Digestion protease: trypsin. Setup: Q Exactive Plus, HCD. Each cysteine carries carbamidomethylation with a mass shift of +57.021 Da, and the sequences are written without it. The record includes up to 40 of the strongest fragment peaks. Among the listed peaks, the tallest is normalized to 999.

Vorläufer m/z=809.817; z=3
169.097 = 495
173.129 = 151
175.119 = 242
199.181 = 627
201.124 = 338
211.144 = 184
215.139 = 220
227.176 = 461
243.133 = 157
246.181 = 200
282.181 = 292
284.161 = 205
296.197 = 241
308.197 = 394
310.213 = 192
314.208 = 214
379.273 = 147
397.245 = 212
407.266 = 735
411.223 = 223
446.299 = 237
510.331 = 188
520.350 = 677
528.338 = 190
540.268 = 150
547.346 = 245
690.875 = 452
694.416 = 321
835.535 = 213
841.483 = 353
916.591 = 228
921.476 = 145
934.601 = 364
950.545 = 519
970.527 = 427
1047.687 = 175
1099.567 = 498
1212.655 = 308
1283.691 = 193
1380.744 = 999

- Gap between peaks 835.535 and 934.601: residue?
  The two peaks differ by 99.066; this matches valine (V), residue mass 99.068.

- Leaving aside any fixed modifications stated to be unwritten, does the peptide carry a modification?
  No, none.

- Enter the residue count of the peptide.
  Its length is 22 residues.

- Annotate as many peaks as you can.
  246.181 is y2, 446.299 is y4, 547.346 is y5, 694.416 is y6, 841.483 is y7, 970.527 is y8, 1099.567 is y9, 1212.655 is y10, 1283.691 is y11, 1380.744 is y12, 690.875 is y12^2, 950.545 is y17^2, 227.176 is b2, 314.208 is b3, 528.338 is b5, 835.535 is b8, 934.601 is b9, 1047.687 is b10, 215.139 is y4-17^2, 296.197 is b3-18, 510.331 is b5-18, 916.591 is b9-18, 199.181 is a2, 169.097 is int PA, 173.129 is int LS-28, 201.124 is int LS, 211.144 is int PL, 243.133 is int LE, 282.181 is int LPA, 308.197 is int PPL, 310.213 is int PLV, 407.266 is int PPLV, 411.223 is int PALE, 520.350 is int PPLVL, 540.268 is int PALEE

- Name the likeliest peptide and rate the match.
  LLSLTPPLVLPALEEFFTSLVK 0.99